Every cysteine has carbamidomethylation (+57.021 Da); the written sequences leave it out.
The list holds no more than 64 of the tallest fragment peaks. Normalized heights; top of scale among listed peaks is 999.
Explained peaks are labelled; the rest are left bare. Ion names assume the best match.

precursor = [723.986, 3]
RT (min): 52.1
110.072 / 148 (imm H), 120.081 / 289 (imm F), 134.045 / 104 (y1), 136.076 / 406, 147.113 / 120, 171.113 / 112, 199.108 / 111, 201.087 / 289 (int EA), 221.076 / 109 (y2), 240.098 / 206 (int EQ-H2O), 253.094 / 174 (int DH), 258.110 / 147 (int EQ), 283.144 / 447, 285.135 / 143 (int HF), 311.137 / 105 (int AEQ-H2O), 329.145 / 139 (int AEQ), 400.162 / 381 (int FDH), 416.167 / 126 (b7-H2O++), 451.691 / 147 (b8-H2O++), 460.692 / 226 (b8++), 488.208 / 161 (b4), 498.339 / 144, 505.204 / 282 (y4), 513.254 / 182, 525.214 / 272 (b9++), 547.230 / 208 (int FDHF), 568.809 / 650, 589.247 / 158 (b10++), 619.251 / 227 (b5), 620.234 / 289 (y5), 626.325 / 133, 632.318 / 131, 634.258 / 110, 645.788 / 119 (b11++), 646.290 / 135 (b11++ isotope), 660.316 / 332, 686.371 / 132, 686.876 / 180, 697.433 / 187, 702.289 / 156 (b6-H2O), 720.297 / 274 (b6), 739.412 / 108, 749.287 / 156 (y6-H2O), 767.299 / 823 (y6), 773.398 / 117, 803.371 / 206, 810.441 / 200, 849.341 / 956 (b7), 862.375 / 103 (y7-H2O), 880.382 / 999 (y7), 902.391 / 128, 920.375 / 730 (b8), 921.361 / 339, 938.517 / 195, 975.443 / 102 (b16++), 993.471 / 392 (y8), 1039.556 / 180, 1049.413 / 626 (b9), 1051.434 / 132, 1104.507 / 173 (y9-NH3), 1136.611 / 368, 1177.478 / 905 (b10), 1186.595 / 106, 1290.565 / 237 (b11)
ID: SREDMTEAEQIIFDHFSD - near certain, 99%
Theoretical neutral mass: 2168.9321 Da | Matched intensity: 67% | Bond coverage: 13 of 17 | Measured neutral mass: 2168.936 Da

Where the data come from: The sample under study is from Homo sapiens. Fragmentation = HCD.